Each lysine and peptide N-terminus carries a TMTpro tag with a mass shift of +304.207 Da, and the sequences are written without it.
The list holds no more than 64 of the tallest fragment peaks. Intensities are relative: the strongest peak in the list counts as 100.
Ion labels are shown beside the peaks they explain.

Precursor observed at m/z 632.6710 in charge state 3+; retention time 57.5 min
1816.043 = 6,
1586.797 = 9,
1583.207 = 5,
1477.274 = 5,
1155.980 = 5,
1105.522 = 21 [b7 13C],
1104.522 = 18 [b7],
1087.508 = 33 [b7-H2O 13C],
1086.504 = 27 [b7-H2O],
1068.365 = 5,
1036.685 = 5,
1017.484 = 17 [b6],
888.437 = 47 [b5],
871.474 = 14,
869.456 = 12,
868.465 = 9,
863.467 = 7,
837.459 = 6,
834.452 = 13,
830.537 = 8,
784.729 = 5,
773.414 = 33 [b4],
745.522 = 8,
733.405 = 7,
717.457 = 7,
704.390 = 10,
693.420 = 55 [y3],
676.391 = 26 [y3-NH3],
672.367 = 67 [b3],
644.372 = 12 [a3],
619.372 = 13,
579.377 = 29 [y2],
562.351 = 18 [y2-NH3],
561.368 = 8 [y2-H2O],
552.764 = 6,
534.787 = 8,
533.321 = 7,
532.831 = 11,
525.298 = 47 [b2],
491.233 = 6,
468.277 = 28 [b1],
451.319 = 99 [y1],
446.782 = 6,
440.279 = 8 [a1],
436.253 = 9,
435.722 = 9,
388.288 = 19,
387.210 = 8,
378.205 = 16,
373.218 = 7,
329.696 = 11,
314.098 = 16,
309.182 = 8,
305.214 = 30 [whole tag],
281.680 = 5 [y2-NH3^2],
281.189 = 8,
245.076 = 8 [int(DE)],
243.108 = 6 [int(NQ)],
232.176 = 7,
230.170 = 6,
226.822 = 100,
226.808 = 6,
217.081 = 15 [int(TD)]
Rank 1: YGFTDESVNQK
ID confidence: near certain
Intensity explained: 60%
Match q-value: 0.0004
From protein: Uncharacterized protein (Bd2436, Q6MKF8)
Organism: Bdellovibrio bacteriovorus
Measured neutral mass: 1894.991 Da

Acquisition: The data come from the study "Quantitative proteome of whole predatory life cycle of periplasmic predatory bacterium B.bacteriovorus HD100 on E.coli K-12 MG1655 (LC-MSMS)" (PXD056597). Sample species: Bdellovibrio bacteriovorus HD100. Recorded for this sample: strain: HD100 and K-12 MG1655; material: cell pellet; genotype: wild type; medium: Ca/HEPES buffer. The peptides result from digestion with trypsin. Acquired on Orbitrap Fusion Lumos.